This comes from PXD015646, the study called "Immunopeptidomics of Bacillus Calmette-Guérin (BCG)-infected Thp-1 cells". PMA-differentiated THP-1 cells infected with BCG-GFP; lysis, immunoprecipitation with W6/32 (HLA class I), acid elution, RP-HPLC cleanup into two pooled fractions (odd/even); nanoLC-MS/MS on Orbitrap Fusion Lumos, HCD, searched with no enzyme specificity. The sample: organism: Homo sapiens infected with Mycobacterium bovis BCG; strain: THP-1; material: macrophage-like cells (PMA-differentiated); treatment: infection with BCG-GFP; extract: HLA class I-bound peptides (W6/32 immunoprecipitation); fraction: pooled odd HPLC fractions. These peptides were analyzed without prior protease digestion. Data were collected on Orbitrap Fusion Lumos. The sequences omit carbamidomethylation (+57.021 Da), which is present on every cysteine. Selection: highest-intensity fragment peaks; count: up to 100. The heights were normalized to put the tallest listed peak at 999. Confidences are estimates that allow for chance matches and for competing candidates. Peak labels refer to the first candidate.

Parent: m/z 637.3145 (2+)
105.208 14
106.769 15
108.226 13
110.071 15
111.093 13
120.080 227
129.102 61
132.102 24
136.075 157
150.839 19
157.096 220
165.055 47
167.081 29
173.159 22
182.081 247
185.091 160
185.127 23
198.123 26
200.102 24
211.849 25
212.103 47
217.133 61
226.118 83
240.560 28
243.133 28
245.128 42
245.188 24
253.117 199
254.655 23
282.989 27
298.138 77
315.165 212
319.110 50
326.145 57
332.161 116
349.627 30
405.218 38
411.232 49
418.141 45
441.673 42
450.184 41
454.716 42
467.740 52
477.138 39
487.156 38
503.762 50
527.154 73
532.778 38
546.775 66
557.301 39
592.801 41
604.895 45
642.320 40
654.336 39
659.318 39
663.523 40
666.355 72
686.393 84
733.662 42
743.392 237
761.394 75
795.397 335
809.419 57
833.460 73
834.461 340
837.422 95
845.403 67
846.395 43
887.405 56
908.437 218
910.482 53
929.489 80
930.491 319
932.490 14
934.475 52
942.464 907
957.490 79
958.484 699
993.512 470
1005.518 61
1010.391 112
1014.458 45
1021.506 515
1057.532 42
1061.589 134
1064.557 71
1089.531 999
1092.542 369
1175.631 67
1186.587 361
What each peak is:
y1 +Y: 182.081
y2 +A: 253.117
y6: 666.355
y7 +E: 795.397
y8 +F: 942.464
y9 +F: 1089.531
y10 +P: 1186.587
b2 +SP: 185.091
b3 +F: 332.161
b8^2: 454.716
b9 +L: 1021.506
b10 +A: 1092.542
b10^2: 546.775
b2-18: 167.081
a2: 157.096
a9: 993.512
internal LA: 185.127
internal PF-28: 217.133
internal PF: 245.128
Imm-F: 120.080
Imm-Y: 136.075
Peptide call: SPFFERSGLAY
Estimated confidence: almost certain
Competing matches: n/a
PTMs: none; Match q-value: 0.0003; Neutral mass: 1272.614 Da